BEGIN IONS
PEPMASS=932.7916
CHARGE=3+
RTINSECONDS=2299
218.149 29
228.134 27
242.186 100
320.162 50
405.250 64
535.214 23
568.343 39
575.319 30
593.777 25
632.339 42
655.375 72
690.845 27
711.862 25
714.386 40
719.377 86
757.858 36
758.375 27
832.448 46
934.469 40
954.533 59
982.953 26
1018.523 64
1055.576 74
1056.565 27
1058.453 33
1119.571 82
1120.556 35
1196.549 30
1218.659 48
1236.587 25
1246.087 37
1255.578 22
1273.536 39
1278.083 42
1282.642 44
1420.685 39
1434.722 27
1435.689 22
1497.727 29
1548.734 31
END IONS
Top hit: IKYGAQDISAHDSGAYTGEISGPM[Oxidation]LAK
Confidence: strong
PTMs: oxidation on M24
Theoretical neutral mass: 2795.3436 Da
Precursor mass error: +3.3 ppm
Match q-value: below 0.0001
Protein: Triosephosphate isomerase (tpiA, A0ABY6I3E8)
Observed mass: 2795.353 Da
Marked peaks: 218.15 y2, 242.19 b2, 405.25 b3, 568.34 y6-64, 575.32 y5, 632.34 y6, 655.38 y7-64, 719.38 y7, 757.86 b15^2+, 758.38 b7-18, 832.45 y8, 982.95 b19^2+, 1018.52 y10, 1055.58 y11-64, 1119.57 y11, 1196.55 y24^2+, 1246.09 y25-64^2+, 1278.08 y25^2+, 1282.64 y12, 1497.73 y15

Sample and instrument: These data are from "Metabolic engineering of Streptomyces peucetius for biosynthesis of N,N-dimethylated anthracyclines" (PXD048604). Origin (species): Streptomyces peucetius subsp. caesius. The sample was digested using trypsin. Measured on Q Exactive HF (HCD).